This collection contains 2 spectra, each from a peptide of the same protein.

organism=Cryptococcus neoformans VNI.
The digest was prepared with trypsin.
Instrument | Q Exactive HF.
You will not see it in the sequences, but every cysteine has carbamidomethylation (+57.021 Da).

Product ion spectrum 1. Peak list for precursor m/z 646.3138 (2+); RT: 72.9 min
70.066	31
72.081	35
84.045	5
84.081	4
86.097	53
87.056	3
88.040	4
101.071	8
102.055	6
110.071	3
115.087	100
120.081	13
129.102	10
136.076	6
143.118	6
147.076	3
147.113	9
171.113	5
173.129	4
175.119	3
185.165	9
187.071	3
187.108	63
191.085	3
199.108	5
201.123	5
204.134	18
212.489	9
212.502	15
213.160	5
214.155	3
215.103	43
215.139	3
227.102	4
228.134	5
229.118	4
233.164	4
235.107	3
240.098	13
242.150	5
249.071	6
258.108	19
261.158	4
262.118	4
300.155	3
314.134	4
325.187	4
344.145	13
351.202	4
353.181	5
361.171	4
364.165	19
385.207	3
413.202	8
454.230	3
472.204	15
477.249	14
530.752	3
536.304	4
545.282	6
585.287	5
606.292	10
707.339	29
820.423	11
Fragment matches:
147.113  y1+ +K
204.134  y2+ +G
364.165  y3+ +C
477.249  y4+ +L
606.292  y5+ +E
707.339  y6+ +T
820.423  y7+ +L
215.103  b2+ +DV
344.145  b3+ +E
472.204  b4+ +Q
585.287  b5+ +L
129.102  y1-H2O+
530.752  y9-NH3++
88.040  a1+
187.108  a2+
201.123  int VE-CO
214.155  int QL-CO
215.139  int LT
229.118  int VE
240.098  int EQ-H2O
242.150  int QL
258.108  int EQ
72.081  imm V
84.045  imm E-H2O
84.081  imm K-NH3
86.097  imm L/I
101.071  imm Q
102.055  imm E
Peptide candidates:
* DVEQLTELCGK (0.99)

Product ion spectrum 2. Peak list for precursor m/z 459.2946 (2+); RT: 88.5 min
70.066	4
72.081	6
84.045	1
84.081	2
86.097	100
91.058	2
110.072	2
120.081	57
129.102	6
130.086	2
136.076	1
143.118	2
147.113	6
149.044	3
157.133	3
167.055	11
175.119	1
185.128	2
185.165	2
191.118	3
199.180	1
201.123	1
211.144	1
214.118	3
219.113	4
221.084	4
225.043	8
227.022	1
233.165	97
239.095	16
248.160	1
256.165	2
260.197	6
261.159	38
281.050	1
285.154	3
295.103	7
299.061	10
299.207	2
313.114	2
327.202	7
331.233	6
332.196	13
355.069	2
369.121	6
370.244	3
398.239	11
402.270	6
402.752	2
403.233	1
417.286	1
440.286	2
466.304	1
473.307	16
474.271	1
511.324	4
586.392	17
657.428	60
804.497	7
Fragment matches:
147.113  y1+ +K
260.197  y2+ +L
331.233  y3+ +A
402.270  y4+ +A
473.307  y5+ +A
586.392  y6+ +I
657.428  y7+ +A
804.497  y8+ +F
402.752  y8++
261.159  b2+ +LF
332.196  b3+ +A
129.102  y1-H2O+
130.086  y1-NH3+
233.165  a2+
157.133  int AI-CO
185.128  int AI
191.118  int FA-CO
214.118  int AAA
219.113  int FA
256.165  int AIA
327.202  int AIAA
403.233  int FAIA
84.081  imm K-NH3
86.097  imm L/I
120.081  imm F
Peptide candidates:
* LFAIAAALK (0.99)

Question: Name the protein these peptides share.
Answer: Pyrimidine-specific carbamoyl phosphate synthase-aspartate carbamoyl transferase (CNAG_07373, J9VF80).